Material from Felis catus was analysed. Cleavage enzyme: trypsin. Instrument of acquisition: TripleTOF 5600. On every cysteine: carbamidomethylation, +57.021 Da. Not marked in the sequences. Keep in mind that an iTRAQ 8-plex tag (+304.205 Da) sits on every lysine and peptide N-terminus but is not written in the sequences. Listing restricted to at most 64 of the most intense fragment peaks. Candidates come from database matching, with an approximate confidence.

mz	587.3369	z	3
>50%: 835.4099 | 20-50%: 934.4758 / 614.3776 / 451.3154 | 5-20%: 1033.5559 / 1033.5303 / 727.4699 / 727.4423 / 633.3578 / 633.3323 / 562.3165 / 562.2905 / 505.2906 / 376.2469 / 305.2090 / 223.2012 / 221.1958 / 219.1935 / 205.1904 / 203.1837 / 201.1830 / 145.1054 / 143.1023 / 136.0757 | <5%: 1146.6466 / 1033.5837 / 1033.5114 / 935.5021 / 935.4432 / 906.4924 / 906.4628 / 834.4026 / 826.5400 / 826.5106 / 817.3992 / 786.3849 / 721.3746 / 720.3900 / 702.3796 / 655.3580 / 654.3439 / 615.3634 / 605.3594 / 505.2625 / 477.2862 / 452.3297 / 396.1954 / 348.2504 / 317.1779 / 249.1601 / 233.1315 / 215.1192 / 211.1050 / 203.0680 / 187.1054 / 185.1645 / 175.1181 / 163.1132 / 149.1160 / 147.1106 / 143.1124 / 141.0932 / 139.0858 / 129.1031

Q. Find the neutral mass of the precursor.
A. Taking the proton mass 1.00728 off the m/z and then multiplying by 3 gives 1758.989 Da.

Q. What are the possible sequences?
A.
1. AEGASDVVLYK: 99%

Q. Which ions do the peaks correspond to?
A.
451.32  y1
614.38  y2
727.47  y3
826.54  y4
376.25  b1
505.29  b2
562.32  b3
633.36  b4
720.39  b5
835.41  b6
934.48  b7
1033.56  b8
1146.65  b9
702.38  b5-H2O
817.40  b6-H2O
348.25  a1
605.36  a4
906.49  a7
203.07  int SD
136.08  imm. Y

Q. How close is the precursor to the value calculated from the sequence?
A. The m/z should be 587.3399 in theory, so the error is -5.0 ppm.

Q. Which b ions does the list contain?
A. b1, b2, b3, b4, b5, b6, b7, b8 and b9.